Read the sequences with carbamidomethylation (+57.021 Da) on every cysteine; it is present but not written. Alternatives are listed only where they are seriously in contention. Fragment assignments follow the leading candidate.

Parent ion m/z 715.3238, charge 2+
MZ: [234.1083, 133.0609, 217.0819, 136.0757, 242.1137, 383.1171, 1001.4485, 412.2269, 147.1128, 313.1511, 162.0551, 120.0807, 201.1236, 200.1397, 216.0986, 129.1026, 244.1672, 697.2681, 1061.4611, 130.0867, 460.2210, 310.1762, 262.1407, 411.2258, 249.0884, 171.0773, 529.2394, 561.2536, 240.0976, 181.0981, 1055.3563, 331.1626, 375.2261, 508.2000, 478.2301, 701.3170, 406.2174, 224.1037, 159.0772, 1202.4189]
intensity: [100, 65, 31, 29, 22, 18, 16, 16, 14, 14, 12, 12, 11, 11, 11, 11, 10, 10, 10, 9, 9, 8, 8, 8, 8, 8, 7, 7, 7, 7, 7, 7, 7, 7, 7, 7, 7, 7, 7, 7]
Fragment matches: 133.0609 y1 | 234.1083 y2 | 159.0772 b2 | 331.1626 b4 | 478.2301 b5 | 216.0986 y2-18 | 217.0819 y2-17 | 242.1137 b3-18 | 313.1511 b4-18 | 460.2210 b5-18 | 201.1236 internal-VT | 120.0807 Imm-F
Sequence: ASTAFSAADSTSVTN
Estimated probability: 0.90
Mods: none | Calculated mass: 1428.6369 Da | Precursor error: -2.7 ppm | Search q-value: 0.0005 | Source protein: Cell wall mannoprotein 1 (AO090023000804, Q2UGK8) | Position in protein: 132-146 | Neutral mass: 1428.633 Da | Termini: one end was not made by the enzyme | Residues the ladder does not order: A1-S2, T3-A4, S6-V13

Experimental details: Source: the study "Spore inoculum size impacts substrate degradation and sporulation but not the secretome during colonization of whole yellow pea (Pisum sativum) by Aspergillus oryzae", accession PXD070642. Species listed for the study: Lathyrus oleraceus and Aspergillus oryzae RIB40. The study asks how spore inoculum size affects solid-state fermentation of whole yellow pea by Aspergillus oryzae, grown for 7 days. Aqueous extracts of colonized peas from different inoculum sizes were compared by secretome proteomics, alongside enzyme assays, colonization, biomass loss and sporulation. Experimental condition: material: aqueous extract of colonized pea; time: 7 days; medium: whole yellow pea (solid-state fermentation). The protein sample was treated with trypsin for digestion. The data come from Orbitrap Exploris 480.